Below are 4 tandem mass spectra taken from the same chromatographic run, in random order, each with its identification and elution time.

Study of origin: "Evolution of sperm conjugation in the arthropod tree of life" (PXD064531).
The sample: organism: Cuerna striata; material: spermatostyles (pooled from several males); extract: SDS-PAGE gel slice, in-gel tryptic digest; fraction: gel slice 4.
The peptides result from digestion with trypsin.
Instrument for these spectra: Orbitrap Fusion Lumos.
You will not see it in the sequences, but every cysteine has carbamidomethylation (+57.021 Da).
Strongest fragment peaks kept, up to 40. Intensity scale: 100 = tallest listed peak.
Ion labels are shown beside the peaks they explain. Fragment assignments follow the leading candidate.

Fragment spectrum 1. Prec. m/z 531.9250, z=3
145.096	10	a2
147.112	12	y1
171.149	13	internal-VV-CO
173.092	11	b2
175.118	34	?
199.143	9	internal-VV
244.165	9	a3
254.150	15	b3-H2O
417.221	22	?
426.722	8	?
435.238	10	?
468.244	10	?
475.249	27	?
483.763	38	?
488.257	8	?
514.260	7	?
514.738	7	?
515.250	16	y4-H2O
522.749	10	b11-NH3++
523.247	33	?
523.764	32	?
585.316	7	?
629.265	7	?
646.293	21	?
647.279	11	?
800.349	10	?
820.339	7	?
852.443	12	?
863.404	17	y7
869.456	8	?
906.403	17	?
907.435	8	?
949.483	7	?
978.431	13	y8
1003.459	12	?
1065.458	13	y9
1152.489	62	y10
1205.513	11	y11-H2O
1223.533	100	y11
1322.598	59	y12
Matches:
1. ATVVASSDSKDEQEK (99%)
Recorded at 24.7 min

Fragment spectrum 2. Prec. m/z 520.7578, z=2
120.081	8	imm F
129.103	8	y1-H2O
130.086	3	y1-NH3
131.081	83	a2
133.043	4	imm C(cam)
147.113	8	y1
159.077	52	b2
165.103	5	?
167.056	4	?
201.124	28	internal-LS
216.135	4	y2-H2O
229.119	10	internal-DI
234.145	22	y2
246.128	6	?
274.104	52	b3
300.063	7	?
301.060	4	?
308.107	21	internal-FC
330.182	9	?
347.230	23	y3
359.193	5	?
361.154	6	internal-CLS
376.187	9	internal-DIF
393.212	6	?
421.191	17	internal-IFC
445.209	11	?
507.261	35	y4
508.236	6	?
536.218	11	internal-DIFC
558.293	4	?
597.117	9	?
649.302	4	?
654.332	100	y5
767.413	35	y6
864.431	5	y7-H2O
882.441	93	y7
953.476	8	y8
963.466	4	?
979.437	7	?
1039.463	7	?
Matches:
1. SADIFCLSK (99%)
Recorded at 70.7 min

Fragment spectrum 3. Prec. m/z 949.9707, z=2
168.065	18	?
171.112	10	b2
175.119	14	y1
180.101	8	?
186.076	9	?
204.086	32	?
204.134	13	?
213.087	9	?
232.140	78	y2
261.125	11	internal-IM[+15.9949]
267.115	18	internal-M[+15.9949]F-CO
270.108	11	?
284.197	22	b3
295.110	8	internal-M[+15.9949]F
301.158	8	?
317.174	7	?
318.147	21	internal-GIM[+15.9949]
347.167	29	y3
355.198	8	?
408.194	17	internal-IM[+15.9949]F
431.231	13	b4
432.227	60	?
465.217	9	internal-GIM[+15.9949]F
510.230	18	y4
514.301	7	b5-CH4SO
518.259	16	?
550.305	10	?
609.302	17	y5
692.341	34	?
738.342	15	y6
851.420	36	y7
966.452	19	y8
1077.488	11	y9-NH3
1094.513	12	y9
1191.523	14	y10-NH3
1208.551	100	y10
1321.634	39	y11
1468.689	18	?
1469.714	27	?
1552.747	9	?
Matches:
1. LGIM[+15.9949]FINQDLEVYN[+0.9840]GR (99%)
Recorded at 99.7 min

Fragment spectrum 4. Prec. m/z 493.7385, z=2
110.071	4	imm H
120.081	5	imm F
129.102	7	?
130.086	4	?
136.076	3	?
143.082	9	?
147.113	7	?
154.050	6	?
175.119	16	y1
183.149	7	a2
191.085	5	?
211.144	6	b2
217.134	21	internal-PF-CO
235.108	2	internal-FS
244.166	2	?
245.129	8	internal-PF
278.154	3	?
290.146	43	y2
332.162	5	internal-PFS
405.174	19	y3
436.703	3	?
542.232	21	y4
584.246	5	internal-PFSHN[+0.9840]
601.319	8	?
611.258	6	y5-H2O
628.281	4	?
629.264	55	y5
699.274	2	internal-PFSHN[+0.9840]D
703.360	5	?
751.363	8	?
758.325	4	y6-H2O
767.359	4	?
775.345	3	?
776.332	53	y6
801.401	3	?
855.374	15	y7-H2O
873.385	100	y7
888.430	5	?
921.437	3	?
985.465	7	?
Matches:
1. IPFSHN[+0.9840]DR (99%)
Recorded at 38.7 min